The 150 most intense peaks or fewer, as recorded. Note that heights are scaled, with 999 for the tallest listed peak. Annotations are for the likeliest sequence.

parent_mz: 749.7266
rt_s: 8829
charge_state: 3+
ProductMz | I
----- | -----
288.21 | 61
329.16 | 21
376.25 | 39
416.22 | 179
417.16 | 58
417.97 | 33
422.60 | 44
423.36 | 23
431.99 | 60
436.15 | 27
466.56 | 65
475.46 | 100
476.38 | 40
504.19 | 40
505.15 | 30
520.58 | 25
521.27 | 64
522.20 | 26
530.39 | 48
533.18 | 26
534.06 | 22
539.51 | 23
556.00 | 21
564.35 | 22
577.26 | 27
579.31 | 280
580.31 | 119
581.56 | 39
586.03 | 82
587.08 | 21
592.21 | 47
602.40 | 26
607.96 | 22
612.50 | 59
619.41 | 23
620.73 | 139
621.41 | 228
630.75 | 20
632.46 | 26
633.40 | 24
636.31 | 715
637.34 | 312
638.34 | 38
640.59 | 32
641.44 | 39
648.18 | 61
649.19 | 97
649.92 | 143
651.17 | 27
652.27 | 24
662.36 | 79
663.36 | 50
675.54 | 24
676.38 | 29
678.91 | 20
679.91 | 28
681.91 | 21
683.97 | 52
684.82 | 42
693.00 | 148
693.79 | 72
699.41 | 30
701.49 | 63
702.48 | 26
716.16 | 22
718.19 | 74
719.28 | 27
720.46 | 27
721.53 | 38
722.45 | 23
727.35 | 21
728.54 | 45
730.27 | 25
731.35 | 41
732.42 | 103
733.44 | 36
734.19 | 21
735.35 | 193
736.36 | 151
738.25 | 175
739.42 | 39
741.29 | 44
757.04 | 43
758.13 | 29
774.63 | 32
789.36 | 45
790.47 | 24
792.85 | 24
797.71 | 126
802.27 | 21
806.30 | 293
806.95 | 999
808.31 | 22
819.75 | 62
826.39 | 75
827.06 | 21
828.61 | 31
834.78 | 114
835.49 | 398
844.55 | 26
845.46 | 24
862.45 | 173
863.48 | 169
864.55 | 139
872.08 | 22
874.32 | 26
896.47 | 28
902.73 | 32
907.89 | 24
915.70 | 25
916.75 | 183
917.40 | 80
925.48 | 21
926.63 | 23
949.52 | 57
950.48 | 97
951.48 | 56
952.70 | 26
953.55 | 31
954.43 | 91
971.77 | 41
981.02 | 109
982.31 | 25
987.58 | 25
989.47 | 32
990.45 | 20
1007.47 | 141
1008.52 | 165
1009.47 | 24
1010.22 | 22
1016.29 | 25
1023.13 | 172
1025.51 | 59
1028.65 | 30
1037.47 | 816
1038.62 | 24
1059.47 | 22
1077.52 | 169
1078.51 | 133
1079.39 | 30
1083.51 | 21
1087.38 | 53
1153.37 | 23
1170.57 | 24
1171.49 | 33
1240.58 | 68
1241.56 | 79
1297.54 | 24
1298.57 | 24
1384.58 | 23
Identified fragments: 288.21 -> y2+ +IR, 416.22 -> y3+ +Q, 579.31 -> y4+ +Y, 636.31 -> y5+ +G, 735.35 -> y6+ +V, 863.48 -> y7+ +Q, 950.48 -> y8+ +S, 1007.47 -> y9+ +G, 1170.57 -> y10+ +Y, 586.03 -> y10++, 1298.57 -> y11+ +Q, 649.92 -> y11++, 329.16 -> b1+ +(+229.16)-V, 662.36 -> b4+ +GFE, 862.45 -> b6+ +SL, 949.52 -> b7+ +S, 1077.52 -> b8+ +Q, 1240.58 -> b9+ +Y, 620.73 -> b9++, 1297.54 -> b10+ +G, 649.19 -> b10++, 1384.58 -> b11+ +S, 693.00 -> b11++, 806.30 -> b13++ +QV, 834.78 -> b14++ +G, 916.75 -> b15++ +Y, 1037.47 -> b17++ +QI, 417.16 -> y3+ 13C, 580.31 -> y4+ 13C, 637.34 -> y5+ 13C, 951.48 -> y8+ 13C, 1078.51 -> b8+ 13C
Leading candidate: (+229.16)-VGFESLSQYGSQVGYQIR (confidence 99%)
Modified residues: a TMT 6/10/11-plex tag on the N-terminus; Monoisotopic mass: 2246.1534 Da; Backbone bonds with an ion: 14 of 17; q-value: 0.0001; Source protein: Probable ATP-dependent RNA helicase DHX34 (DHX34, Q14147); Species: Homo sapiens; Precursor neutral mass: 2246.158 Da; Residues whose order the peaks leave open: G2-E4, S5-L6

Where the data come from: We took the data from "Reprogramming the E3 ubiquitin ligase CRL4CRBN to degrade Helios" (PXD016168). Organism(s): Homo sapiens. Experimental condition: run type: fraction series; strain: Jurkat; material: cells; health: T-cell acute lymphoblastic leukemia cell line; time: 4 hours; tmt channels: vehicle (DMSO) x3, ALV1 1 µM, ALV2 1 µM; fraction: 6. Proteolytic enzyme: trypsin. Spectra were acquired by CID fragmentation; the instrument was Orbitrap Fusion Lumos. Fragments were measured at unit resolution, so match them within 0.5 m/z.